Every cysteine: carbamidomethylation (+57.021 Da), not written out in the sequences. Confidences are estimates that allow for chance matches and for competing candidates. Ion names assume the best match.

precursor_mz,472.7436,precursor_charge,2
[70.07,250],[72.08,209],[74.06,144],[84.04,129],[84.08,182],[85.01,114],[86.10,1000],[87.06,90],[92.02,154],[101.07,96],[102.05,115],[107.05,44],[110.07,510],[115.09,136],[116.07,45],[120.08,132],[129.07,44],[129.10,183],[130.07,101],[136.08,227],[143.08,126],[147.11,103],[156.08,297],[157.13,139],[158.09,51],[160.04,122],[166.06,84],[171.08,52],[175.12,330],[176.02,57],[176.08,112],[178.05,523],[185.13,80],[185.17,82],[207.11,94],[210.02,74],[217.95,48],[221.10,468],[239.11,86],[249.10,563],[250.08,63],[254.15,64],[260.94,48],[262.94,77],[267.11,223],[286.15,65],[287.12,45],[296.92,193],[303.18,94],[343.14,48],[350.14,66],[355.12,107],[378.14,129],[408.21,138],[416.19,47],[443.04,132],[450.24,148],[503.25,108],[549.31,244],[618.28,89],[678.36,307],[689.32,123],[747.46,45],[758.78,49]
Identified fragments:
ion	m/z
y1 +R	175.12
y2 +Q	303.18
y4 +AE	503.25
y5 +D	618.28
y6 +A	689.32
b2 +AA	143.08
y1-NH3	158.09
y2-NH3	286.15
a2	115.09
imm. E-H2O	84.04
imm. L/I	86.10
imm. Q	101.07
imm. E	102.05
Best hit: AAIADAEQR
Confidence: high, 90%
Molecular formula: C38H65N13O15
Backbone bonds with an ion: 6 of 8
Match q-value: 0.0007
Specificity: one end was not made by the enzyme
Residues the ladder does not order: A6-E7

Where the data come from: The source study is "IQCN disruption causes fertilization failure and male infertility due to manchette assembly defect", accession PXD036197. In terms of species, the sample is from Mus musculus. The sample: strain: C57BL/6J; material: testis; time: 8 weeks of age; extract: calmodulin immunoprecipitation eluate. Protease: trypsin. Measurements were performed with Q Exactive HF as the instrument. The peak lists were processed by MaxQuant, which moves fragments of known charge to their 1+ m/z.